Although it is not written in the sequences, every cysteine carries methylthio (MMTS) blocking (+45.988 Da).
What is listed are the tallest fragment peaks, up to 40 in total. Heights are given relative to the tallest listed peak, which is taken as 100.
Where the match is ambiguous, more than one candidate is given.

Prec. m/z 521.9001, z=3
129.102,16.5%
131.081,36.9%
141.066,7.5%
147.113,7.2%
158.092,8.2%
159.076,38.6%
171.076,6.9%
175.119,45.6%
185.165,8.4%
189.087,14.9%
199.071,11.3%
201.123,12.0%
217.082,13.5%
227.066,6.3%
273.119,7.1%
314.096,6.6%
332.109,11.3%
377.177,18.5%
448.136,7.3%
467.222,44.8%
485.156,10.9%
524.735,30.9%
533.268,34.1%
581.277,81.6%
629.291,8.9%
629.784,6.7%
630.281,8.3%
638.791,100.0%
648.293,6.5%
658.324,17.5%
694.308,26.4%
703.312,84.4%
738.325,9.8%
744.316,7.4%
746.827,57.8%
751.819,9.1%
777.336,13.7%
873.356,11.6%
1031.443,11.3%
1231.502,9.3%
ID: ASEDIDREDGVSDR - 99%
Formula: C60H98N20O29 | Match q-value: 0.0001 | Precursor neutral mass: 1562.678 Da | Order taken from the database: G10-V11, S12-D13
Ion assignments:
175.119	y_1
377.177	y_3
533.268	y_5
648.293	y_6
777.336	y_7
467.222	y_8^2+
524.735	y_9^2+
581.277	y_10^2+
638.791	y_11^2+
703.312	y_12^2+
746.827	y_13^2+
159.076	b_2
158.092	y_1-17
273.119	y_2-17
630.281	y_6-18
629.784	y_11-18^2+
694.308	y_12-18^2+
141.066	b_2-18
131.081	a_2
189.087	internal SE-28
199.071	internal SE-18
217.082	internal SE
314.096	internal SED-18
332.109	internal SED

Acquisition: Sample origin: Marchantia polymorpha. Proteins were proteolysed with trypsin. Instrument used: Orbitrap Exploris 480. Fragmentation used: HCD.